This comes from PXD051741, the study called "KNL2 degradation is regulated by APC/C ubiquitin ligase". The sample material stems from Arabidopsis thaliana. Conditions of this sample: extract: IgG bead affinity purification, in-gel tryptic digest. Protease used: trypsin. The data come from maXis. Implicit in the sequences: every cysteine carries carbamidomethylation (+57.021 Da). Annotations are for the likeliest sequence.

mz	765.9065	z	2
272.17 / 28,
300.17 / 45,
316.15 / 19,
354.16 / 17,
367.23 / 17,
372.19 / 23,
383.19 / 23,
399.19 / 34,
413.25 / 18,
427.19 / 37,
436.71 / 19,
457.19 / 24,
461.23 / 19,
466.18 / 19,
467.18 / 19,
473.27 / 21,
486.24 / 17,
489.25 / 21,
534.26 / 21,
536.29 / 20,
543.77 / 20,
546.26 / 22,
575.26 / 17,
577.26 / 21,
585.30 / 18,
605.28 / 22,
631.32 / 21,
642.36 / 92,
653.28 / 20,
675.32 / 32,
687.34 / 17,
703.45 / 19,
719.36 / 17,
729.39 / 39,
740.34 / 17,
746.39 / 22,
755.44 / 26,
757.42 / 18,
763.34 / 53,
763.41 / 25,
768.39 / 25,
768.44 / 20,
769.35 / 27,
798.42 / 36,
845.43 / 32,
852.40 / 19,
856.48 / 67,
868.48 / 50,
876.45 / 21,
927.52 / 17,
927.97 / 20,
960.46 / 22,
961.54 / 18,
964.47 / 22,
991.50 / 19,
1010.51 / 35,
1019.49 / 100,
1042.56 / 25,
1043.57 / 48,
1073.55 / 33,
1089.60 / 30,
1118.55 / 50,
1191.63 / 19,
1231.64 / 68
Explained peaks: 489.25 y_4; 675.32 y_6 +AN[Deamidated]; 845.43 y_8 +GL; 1019.49 y_10 +SS; 1118.55 y_11 +V; 1231.64 y_12 +L; 300.17 b_2 +LW; 413.25 b_3 +L; 856.48 b_8; 927.52 b_9 +A; 1042.56 b_10 +N[Deamidated]; 272.17 a_2
Top hit: LWLVSSGLAN[Deamidated]GAWR
How sure: 0.98
Formula: C71H107N19O19 | Precursor error: -0.4 ppm | Backbone bonds with an ion: 7 of 13